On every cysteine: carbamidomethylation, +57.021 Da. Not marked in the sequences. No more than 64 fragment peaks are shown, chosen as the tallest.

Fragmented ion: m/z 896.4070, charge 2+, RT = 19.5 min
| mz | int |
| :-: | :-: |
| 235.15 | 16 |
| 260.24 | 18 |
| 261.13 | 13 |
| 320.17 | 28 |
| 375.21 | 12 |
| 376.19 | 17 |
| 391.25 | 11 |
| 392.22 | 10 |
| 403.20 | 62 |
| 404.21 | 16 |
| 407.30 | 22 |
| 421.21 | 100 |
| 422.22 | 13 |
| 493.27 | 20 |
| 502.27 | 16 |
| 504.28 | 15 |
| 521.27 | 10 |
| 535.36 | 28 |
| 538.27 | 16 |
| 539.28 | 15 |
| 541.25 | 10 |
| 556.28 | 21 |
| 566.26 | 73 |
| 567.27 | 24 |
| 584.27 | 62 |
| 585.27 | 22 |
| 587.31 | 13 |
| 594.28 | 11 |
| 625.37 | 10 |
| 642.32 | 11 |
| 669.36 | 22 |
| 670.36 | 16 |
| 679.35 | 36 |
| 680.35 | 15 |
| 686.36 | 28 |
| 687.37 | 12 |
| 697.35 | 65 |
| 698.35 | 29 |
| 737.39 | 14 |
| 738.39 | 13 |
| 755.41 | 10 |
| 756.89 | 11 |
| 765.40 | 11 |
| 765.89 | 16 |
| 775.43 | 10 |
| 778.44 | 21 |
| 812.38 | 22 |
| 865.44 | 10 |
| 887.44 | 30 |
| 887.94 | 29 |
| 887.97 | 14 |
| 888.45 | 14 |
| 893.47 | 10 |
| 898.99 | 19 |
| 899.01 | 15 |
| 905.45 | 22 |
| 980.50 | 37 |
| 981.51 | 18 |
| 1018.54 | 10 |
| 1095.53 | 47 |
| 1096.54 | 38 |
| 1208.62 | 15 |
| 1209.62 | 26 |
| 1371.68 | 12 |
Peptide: DFGTYLDSDDQQFIK
Posterior probability: 99%
Modified residues: none; Formula: C80H114N18O29; Monoisotopic mass: 1790.7999 Da; Precursor error: -0.3 ppm; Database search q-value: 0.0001; From protein: Protein SSH4 (SSH4, P32343); Protein positions: 157-171; Taxon: Saccharomyces cerevisiae; Stretches of unproven order: D1-F2, D10-Q11, I14-K15
Peak annotations: 235.15 [a2] | 260.24 [y2] | 320.17 [b3] | 403.20 [b4-H2O] | 404.21 [b4-H2O M+1] | 407.30 [y3] | 421.21 [b4] | 422.22 [b4 M+1] | 535.36 [y4] | 556.28 [a5] | 566.26 [b5-H2O] | 567.27 [b5-H2O M+1] | 584.27 [b5] | 585.27 [b5 M+1] | 669.36 [a6] | 679.35 [b6-H2O] | 680.35 [b6-H2O M+1] | 686.36 [y11++] | 697.35 [b6] | 698.35 [b6 M+1] | 765.40 [y13++] | 778.44 [y6] | 812.38 [b7] | 887.44 [precursor-H2O++] | 893.47 [y7] | 980.50 [y8] | 981.51 [y8 M+1] | 1095.53 [y9] | 1096.54 [y9 M+1] | 1208.62 [y10] | 1371.68 [y11]

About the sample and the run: The sample was sourced from Saccharomyces cerevisiae. Experimental condition: strain: BY4741; material: isolated vacuoles; genotype: vps35 deletion; time: stationary phase. The digesting enzyme was trypsin. The fragment scans are low resolution (about ±0.5 m/z).